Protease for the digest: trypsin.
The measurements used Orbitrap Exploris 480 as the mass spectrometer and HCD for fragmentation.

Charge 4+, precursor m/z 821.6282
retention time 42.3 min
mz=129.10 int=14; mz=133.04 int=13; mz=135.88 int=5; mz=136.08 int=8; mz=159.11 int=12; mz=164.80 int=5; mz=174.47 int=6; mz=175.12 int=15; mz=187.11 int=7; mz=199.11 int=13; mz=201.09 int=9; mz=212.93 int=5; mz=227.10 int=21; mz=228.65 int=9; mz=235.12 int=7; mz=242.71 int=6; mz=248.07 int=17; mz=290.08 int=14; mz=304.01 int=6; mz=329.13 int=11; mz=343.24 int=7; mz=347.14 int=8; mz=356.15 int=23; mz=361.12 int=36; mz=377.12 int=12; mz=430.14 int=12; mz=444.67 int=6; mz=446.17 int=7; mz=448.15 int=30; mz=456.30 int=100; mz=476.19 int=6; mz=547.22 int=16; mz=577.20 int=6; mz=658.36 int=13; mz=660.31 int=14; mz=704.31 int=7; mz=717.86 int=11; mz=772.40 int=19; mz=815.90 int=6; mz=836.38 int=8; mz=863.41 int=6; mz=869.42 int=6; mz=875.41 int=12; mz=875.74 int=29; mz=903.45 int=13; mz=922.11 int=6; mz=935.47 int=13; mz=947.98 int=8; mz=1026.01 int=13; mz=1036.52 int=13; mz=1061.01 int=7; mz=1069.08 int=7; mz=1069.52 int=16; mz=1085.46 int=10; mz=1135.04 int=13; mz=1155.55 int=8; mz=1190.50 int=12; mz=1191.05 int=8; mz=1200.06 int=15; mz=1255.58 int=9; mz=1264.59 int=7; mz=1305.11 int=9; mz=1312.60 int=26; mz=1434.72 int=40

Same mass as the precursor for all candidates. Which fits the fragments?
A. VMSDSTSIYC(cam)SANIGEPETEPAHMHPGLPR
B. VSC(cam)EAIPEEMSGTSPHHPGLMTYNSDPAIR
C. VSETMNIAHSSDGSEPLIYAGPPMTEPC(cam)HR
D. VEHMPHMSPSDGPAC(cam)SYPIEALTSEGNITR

B
b and y ions matched to peaks: 2 for A, 20 for B, 2 for C and 1 for D.

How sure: 0.99
Annotation: 456.30 (y4); 1434.72 (y13); 361.12 (int. C(cam)EA); 448.15 (int. SC(cam)EA); 1312.60 (y24^2+); 356.15 (int. PEE); 227.10 (int. PE); 772.40 (y7); 248.07 (int. SC(cam)); 1069.52 (y20^2+); 547.22 (b5); 175.12 (y1); 290.08 (int. C(cam)E); 660.31 (b6); 658.36 (y6); 133.04 (imm C(cam)); 1036.52 (y9); 903.45 (y16^2+); 1026.01 (y19^2+); 935.47 (y8); 199.11 (int. PE-28); 1135.04 (y21^2+); 377.12 (int. SC(cam)E); 159.11 (a2); 875.41 (y24^3+); 717.86 (y13^2+); 329.13 (b3-18); 201.09 (int. EA); 1255.58 (y23-17^2+); 228.65 (y4^2+); 136.08 (imm Y); 347.14 (b3); 1191.05 (y22-17^2+); 1061.01 (y20-17^2+); 187.11 (b2); 235.12 (int. PH); 476.19 (b4)